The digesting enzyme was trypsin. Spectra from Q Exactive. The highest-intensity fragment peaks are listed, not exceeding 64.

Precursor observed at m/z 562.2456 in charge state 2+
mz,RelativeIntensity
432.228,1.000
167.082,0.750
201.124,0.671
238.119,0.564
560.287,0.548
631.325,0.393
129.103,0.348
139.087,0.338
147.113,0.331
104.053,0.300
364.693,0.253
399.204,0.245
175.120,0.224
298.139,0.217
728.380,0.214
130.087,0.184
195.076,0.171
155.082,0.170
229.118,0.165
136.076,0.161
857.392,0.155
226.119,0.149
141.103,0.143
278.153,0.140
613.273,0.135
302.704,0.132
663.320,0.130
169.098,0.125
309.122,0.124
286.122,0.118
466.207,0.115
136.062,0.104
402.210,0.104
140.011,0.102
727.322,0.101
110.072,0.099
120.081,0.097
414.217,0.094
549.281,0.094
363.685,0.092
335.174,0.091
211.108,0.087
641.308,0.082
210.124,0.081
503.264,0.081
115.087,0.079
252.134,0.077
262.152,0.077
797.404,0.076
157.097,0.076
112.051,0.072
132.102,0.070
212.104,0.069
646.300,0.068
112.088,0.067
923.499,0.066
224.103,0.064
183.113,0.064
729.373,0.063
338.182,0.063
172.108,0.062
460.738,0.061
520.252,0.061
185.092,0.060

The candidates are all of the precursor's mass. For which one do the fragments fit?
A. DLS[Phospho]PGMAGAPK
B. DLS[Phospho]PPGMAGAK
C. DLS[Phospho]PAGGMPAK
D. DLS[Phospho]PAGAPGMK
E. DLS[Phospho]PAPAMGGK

Option D.

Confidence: 99%
Fragment annotation: y1 (147.113), y2 (278.153), y3 (335.174), y4 (432.228), y5 (503.264), y5^2 (252.134), y6 (560.287), y7 (631.325), y8 (728.380), y8^2 (364.693), b2 (229.118), y1-H2O (129.103), y1-NH3 (130.087), y4-H2O (414.217), y9-H3PO4 (797.404), y9-H3PO4^2 (399.204), b2-H2O (211.108), b3-H3PO4 (298.139), a2 (201.124), internal PA-CO (141.103), internal PG (155.082), internal PA (169.098), internal PAG (226.119), internal PGM (286.122), Imm-M (104.053)